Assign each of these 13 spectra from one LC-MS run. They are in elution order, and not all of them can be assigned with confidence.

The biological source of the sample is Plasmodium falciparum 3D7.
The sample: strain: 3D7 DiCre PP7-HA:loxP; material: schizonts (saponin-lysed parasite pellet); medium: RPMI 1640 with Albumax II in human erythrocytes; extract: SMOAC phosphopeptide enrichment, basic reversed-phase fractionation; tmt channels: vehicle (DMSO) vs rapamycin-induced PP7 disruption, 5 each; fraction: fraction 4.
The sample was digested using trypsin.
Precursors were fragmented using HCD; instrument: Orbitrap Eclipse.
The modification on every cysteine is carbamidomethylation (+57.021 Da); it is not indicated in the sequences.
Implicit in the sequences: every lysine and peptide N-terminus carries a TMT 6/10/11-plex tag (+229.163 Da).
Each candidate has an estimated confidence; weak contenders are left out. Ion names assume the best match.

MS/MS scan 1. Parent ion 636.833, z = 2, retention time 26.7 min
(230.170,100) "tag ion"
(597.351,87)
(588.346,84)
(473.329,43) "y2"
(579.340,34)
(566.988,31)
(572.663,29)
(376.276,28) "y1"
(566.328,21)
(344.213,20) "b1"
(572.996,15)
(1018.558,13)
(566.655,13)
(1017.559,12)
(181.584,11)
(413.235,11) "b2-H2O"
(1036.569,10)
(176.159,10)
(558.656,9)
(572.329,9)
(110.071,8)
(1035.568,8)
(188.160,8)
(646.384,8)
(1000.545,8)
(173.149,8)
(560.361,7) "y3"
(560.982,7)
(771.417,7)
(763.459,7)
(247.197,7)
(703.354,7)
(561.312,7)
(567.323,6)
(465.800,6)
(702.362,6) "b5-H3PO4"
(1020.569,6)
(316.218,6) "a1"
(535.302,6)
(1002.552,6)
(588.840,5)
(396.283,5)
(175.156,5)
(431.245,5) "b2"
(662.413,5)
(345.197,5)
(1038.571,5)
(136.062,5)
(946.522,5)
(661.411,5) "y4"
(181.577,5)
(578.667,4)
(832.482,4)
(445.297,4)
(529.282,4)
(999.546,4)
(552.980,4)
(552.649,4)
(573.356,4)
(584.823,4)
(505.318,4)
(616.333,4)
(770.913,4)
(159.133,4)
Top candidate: NST(+79.97)TSPK [75%]; or NS(+79.97)TTSPK [15%]; or NSTT(+79.97)SPK [5%]
The doubt is over which residue is modified.

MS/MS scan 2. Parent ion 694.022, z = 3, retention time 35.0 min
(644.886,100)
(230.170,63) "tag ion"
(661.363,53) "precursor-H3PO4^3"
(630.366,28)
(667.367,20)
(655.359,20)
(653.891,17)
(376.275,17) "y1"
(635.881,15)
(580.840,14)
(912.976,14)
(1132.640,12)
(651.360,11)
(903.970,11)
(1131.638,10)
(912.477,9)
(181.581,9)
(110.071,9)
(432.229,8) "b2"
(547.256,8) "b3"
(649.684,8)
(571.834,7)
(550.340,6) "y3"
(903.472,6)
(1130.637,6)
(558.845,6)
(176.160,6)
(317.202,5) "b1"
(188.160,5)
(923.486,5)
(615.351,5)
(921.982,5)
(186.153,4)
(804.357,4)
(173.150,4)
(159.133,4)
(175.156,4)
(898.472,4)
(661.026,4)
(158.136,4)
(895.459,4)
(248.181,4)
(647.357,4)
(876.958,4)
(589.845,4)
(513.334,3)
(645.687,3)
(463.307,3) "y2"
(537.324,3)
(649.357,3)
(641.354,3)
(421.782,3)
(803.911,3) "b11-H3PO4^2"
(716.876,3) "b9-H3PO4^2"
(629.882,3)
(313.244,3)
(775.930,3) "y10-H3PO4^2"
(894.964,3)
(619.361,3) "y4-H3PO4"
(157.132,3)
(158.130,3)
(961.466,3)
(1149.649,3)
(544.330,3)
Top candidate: SDDRESKSS(+79.97)SSK [65%]; or SDDRESKS(+79.97)SSSK [20%]; or SDDRES(+79.97)KSSSSK [10%]
The doubt is over which residue is modified.

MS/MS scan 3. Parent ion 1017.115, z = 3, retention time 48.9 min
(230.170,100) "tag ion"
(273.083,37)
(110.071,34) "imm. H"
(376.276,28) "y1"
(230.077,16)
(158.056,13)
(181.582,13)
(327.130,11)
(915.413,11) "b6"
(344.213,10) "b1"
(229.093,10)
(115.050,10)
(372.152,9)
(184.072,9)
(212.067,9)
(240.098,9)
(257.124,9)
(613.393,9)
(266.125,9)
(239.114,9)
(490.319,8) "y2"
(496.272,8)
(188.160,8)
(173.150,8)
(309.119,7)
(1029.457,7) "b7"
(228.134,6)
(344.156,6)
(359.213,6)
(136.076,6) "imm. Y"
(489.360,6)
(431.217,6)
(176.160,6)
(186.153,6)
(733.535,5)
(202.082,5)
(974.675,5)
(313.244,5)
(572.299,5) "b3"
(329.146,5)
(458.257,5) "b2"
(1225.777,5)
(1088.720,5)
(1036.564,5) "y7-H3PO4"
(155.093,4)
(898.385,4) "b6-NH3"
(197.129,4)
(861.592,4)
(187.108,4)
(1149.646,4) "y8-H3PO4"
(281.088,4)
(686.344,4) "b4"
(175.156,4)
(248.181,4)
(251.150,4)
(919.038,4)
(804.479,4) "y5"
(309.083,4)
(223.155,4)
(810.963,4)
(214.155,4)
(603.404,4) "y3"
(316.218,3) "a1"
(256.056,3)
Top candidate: NNNNNDNM(+15.99)NCNTHIS(+79.97)YSNINK [90%]; or NNNNNDNM(+15.99)NCNTHISYS(+79.97)NINK [5%]
The doubt is over which residue is modified.

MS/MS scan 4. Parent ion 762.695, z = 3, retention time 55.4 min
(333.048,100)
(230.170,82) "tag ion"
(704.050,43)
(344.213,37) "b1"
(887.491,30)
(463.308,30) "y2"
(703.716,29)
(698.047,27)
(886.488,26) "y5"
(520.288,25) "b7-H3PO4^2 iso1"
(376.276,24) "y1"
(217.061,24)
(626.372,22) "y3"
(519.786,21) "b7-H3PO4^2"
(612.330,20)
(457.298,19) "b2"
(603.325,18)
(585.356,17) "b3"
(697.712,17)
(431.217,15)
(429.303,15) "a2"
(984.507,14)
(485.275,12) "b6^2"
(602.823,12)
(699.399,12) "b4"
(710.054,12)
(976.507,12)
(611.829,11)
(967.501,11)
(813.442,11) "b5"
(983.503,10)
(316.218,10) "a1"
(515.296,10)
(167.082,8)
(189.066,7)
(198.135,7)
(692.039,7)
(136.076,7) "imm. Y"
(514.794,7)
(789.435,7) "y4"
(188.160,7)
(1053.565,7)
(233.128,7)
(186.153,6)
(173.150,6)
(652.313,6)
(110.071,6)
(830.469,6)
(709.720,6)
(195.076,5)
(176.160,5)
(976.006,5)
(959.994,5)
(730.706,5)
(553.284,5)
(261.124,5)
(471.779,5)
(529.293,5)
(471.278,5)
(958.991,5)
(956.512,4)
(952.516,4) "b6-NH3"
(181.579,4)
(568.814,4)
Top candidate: NIQNNRS(+79.97)PS(+79.97)PYYSK [99%]

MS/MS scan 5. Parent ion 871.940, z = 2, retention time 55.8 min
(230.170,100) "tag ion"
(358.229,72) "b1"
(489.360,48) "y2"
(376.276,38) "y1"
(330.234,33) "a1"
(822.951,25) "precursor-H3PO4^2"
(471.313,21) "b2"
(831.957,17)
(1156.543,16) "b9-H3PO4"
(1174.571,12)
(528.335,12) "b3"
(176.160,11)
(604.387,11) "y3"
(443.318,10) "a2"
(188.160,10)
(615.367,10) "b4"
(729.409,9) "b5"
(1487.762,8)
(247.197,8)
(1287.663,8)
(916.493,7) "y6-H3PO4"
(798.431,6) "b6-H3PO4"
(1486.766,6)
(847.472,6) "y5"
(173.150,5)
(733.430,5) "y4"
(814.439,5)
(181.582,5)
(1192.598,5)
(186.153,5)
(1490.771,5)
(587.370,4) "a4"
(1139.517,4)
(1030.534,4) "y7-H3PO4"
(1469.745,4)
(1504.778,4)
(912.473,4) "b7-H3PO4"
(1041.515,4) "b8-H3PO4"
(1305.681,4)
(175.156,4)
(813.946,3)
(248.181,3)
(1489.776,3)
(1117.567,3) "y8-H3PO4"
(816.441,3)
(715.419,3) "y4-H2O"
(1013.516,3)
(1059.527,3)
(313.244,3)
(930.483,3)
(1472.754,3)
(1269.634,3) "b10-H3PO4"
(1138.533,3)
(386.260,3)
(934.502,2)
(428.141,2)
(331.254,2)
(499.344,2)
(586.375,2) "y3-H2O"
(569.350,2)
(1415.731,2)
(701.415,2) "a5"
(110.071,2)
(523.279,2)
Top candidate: QIGSNS(+79.97)NEDIK [99%]

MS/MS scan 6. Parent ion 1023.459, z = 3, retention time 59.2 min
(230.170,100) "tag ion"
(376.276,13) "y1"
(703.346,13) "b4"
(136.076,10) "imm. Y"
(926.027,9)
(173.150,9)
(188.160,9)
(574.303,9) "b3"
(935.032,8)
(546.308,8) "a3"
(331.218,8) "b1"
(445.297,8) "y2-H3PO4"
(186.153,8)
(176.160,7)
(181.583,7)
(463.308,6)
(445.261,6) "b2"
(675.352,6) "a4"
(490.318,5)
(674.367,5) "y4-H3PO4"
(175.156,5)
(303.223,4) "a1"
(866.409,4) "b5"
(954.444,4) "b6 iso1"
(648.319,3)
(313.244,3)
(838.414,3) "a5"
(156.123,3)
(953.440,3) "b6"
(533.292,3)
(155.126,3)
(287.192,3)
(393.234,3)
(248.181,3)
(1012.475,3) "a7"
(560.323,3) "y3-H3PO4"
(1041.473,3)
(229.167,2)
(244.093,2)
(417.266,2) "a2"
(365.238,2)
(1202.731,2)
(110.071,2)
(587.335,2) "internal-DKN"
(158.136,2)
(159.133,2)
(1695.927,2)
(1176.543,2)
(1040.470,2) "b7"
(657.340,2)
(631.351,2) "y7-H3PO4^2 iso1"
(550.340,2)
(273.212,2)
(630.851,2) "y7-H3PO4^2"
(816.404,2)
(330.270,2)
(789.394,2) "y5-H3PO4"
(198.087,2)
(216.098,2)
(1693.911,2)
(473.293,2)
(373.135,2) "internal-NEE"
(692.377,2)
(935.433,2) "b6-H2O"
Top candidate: TNEEYSSYYNDDKNDNDS(+79.97)K [50%]; or TNEEYSSY(+79.97)YNDDKNDNDSK [25%]; or TNEEYSSYY(+79.97)NDDKNDNDSK [20%]
The doubt is over which residue is modified.

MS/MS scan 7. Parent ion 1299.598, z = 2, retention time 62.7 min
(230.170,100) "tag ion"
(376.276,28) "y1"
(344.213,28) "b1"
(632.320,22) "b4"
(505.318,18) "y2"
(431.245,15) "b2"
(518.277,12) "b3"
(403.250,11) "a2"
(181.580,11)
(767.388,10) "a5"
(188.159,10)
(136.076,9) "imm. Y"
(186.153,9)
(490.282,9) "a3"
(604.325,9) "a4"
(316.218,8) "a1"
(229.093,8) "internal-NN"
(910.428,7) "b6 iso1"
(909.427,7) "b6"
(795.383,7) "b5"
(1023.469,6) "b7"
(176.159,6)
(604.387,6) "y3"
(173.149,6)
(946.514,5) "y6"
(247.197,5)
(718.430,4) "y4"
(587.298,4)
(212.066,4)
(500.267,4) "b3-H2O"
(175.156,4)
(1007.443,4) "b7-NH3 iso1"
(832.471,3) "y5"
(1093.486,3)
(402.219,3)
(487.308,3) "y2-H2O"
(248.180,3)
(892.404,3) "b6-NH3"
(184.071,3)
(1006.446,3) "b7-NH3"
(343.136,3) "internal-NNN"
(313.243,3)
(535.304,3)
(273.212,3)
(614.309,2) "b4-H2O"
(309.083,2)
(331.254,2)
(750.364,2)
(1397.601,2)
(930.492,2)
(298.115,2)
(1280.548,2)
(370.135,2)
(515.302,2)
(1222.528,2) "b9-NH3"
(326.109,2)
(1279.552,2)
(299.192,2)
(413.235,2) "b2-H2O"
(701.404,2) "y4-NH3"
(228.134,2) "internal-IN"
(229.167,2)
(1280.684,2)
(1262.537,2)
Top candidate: NSSNYNNSEGY(+79.97)INNNVEK [80%]; or NSSNYNNS(+79.97)EGYINNNVEK [20%]
The doubt is over which residue is modified.

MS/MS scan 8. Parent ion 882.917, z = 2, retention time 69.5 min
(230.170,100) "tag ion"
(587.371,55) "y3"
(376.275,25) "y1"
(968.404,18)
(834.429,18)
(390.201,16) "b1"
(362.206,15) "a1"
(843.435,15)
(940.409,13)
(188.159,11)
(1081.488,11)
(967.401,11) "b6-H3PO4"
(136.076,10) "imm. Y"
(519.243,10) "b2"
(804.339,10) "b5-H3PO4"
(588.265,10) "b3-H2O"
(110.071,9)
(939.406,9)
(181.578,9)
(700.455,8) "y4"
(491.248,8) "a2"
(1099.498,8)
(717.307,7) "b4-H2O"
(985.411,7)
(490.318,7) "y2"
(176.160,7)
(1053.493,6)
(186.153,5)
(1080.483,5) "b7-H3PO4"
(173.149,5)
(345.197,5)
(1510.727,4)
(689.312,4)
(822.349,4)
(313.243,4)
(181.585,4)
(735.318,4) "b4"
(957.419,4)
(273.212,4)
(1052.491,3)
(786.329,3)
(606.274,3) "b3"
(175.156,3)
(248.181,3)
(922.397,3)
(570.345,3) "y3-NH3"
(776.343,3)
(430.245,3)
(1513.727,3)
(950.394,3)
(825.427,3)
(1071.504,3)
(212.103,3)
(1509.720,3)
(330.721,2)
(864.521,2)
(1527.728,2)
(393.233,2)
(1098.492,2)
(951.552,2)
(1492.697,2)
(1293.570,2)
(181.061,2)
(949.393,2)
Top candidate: CESES(+79.97)YLPNK [98%]

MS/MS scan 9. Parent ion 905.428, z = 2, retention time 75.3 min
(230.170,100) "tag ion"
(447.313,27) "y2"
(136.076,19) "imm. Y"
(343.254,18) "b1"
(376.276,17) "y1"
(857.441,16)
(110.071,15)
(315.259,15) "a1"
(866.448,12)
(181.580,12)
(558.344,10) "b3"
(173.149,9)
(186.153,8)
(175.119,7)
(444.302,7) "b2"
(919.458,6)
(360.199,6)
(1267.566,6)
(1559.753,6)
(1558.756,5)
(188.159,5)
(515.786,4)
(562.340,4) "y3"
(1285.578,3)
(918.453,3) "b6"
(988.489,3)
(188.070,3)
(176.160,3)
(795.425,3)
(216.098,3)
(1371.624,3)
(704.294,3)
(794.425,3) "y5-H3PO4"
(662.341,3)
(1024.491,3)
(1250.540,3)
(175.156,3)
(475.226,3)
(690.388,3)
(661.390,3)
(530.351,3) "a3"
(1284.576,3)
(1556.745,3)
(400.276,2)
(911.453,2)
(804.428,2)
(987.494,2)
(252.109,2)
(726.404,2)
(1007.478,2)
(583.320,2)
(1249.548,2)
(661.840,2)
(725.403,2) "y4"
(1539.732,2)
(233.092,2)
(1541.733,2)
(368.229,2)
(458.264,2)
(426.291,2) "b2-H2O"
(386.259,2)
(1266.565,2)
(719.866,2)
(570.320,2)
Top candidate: LTNMNDS(+79.97)YDAK [99%]

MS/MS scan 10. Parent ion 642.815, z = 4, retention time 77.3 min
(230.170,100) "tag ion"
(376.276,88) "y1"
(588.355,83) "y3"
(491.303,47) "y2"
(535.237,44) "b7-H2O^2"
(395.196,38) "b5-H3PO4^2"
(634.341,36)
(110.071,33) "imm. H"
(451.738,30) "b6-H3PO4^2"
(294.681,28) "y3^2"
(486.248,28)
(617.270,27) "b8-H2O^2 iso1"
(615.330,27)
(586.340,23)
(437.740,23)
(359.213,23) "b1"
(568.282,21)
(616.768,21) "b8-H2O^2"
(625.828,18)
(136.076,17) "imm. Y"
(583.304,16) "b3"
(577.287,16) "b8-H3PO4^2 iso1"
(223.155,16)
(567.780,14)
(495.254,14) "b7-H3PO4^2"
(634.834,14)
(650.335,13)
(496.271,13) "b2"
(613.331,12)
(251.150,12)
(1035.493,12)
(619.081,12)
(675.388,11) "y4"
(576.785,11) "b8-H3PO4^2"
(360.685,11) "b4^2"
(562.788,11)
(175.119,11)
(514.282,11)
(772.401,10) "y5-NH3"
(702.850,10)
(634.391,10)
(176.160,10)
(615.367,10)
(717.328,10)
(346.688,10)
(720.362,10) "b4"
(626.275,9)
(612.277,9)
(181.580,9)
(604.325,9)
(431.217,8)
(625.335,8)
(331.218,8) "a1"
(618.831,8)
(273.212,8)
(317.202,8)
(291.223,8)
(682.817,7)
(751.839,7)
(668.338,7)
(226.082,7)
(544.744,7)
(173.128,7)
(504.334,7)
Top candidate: EHSHS(+79.97)ISYISSLENSPDK [98%]

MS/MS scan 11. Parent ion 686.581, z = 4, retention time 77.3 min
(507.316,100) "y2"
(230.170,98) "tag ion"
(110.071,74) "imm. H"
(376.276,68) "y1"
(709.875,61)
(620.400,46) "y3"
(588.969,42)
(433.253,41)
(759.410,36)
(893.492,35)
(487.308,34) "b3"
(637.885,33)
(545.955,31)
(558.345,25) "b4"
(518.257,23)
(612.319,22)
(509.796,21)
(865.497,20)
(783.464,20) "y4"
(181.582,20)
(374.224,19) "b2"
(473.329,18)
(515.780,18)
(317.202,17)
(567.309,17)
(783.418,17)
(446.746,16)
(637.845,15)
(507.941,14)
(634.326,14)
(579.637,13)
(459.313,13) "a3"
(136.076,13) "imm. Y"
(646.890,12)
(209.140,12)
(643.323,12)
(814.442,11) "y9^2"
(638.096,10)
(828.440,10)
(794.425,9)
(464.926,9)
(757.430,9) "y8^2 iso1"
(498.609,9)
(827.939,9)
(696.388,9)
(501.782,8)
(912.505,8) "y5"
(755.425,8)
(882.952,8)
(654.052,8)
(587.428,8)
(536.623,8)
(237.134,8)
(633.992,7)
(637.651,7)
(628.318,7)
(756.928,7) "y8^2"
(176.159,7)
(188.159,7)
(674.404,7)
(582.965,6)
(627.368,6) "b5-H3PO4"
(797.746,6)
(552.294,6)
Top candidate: GSIAS(+79.97)SS(+79.97)HDKENEYIMK [40%]; or GSIAS(+79.97)S(+79.97)SHDKENEYIMK [35%]; or GSIASS(+79.97)S(+79.97)HDKENEYIMK [20%]
The doubt is over which residue is modified.

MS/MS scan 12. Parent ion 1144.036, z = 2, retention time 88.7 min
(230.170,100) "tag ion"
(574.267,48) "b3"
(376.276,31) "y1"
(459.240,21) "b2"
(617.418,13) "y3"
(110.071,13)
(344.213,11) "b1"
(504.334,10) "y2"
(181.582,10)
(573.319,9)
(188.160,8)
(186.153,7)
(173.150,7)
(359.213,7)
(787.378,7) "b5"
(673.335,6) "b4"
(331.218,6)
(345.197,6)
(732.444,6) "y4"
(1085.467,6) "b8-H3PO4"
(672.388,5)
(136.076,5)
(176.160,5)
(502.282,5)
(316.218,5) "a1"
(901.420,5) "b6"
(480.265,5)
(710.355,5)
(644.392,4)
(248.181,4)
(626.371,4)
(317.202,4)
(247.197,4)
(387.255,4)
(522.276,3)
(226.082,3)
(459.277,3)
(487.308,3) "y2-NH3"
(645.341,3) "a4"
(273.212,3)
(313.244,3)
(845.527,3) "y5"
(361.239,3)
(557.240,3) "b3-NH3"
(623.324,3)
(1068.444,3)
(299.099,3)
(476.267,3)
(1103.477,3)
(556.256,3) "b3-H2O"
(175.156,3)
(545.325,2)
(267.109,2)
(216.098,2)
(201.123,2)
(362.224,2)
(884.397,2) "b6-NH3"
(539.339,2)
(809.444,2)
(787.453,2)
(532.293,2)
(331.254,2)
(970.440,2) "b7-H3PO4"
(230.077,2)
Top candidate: NDDVNNS(+79.97)DMQIDLQK [99%]

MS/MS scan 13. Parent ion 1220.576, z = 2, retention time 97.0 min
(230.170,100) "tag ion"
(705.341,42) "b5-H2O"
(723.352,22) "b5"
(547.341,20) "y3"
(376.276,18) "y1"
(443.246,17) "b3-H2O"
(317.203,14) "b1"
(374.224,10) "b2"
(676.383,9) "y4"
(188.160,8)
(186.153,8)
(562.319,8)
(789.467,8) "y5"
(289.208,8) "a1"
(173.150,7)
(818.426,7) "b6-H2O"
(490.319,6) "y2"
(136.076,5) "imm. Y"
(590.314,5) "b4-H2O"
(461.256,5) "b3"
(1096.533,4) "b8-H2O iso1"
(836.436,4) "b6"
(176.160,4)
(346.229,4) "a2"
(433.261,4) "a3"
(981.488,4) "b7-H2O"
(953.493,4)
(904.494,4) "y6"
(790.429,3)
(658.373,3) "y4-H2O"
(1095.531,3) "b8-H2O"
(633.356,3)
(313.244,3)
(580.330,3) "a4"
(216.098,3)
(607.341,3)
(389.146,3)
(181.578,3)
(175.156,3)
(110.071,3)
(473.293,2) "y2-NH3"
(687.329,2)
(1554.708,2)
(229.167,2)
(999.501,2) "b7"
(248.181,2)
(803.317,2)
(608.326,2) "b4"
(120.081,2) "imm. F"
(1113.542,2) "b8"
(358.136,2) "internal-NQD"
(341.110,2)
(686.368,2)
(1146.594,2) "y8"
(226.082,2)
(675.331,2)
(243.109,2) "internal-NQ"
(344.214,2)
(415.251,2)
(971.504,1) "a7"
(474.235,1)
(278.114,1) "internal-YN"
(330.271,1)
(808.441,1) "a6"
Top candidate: SGSFDLYNT(+79.97)NQDIEGNK [99%]